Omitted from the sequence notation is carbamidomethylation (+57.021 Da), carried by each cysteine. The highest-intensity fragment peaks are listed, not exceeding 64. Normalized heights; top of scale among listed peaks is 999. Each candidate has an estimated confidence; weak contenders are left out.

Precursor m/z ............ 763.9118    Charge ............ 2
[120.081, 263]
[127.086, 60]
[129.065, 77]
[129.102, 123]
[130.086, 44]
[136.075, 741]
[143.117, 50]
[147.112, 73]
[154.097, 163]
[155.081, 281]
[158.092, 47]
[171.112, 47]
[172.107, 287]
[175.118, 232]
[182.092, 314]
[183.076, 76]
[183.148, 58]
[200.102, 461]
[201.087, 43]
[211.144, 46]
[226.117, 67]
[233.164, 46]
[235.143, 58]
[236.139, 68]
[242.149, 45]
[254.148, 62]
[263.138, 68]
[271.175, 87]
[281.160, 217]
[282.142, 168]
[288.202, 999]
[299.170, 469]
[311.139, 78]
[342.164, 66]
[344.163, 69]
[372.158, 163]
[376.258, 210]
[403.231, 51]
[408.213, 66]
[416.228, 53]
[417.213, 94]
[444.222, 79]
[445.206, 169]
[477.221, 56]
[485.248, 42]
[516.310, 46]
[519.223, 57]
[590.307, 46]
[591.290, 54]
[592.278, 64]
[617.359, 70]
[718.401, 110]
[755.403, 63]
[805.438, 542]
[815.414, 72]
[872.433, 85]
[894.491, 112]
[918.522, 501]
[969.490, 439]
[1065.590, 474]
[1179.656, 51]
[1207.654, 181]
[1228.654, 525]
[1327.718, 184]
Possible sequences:
1) QAVYFLSTTLDLR	0.99
Mods: none
Formula: C70H111N17O21
Theoretical neutral mass: 1525.8140 Da
Explained intensity: 71%
Backbone bonds with an ion: 11 of 12
Assignments:
[120.081, 263] F immonium
[127.086, 60] none
[129.065, 77] none
[129.102, 123] none
[130.086, 44] none
[136.075, 741] Y immonium
[143.117, 50] int(AV-CO)
[147.112, 73] none
[154.097, 163] none
[155.081, 281] none
[158.092, 47] y1-NH3
[171.112, 47] int(AV)
[172.107, 287] a2
[175.118, 232] y1
[182.092, 314] b2-H2O
[183.076, 76] b2-NH3
[183.148, 58] none
[200.102, 461] b2
[201.087, 43] none
[211.144, 46] none
[226.117, 67] none
[233.164, 46] none
[235.143, 58] int(VY-CO)
[236.139, 68] none
[242.149, 45] none
[254.148, 62] none
[263.138, 68] int(VY)
[271.175, 87] a3
[281.160, 217] b3-H2O
[282.142, 168] b3-NH3
[288.202, 999] y2
[299.170, 469] b3
[311.139, 78] int(YF)
[342.164, 66] none
[344.163, 69] none
[372.158, 163] none
[376.258, 210] none
[403.231, 51] y3
[408.213, 66] none
[416.228, 53] none
[417.213, 94] none
[444.222, 79] b4-H2O
[445.206, 169] b4-NH3
[477.221, 56] none
[485.248, 42] none
[516.310, 46] y4
[519.223, 57] none
[590.307, 46] none
[591.290, 54] b5-H2O
[592.278, 64] b5-NH3
[617.359, 70] y5
[718.401, 110] y6
[755.403, 63] p-NH3^2
[805.438, 542] y7
[815.414, 72] none
[872.433, 85] none
[894.491, 112] none
[918.522, 501] y8
[969.490, 439] none
[1065.590, 474] y9
[1179.656, 51] none
[1207.654, 181] none
[1228.654, 525] y10
[1327.718, 184] y11

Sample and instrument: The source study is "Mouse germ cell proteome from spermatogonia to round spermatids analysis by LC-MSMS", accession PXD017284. Sample origin: Mus musculus. Conditions of this sample: material: male germ cells; fraction: fraction 5. Protein digestion was performed with trypsin. Instrument = Q Exactive HF; fragmentation = HCD.